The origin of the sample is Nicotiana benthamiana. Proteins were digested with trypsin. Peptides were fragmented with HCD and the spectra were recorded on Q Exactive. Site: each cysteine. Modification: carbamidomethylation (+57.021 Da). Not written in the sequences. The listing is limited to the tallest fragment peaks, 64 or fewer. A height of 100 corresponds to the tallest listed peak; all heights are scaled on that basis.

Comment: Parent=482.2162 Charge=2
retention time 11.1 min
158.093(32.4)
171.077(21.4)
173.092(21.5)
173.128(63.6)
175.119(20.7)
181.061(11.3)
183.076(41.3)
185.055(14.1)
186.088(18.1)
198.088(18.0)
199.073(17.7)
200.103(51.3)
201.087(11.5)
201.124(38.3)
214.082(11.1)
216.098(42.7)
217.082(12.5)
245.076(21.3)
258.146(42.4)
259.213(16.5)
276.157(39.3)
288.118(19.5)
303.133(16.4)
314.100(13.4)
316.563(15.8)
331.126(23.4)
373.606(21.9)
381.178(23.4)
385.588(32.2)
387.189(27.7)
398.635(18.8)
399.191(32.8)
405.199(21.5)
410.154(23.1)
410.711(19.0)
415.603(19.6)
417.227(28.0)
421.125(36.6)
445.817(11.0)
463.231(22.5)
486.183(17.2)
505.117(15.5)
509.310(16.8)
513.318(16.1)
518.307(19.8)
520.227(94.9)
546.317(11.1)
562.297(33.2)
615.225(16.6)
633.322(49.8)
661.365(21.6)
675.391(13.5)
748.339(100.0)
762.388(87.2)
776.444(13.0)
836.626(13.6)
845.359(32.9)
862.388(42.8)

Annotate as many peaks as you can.
b2-H2O	198.088
b2-NH3	199.073
b2	216.098
y2-H2O	258.146
y2	276.157
a3	303.133
b3-NH3	314.100
b3	331.126
y3-H2O	387.189
y3	405.199
y4	520.227
y6	748.339
y7-NH3	845.359
y7	862.388

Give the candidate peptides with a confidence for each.
TNDIDEEK
Posterior probability: 99%
Other contenders: none

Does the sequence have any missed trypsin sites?
None.

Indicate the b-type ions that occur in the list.
b2 and b3.

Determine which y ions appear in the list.
y2, y3, y4, y6 and y7.

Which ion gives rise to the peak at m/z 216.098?
m/z 216.098 is identified as b2, representing the first 2 residues (TN), charge 1+.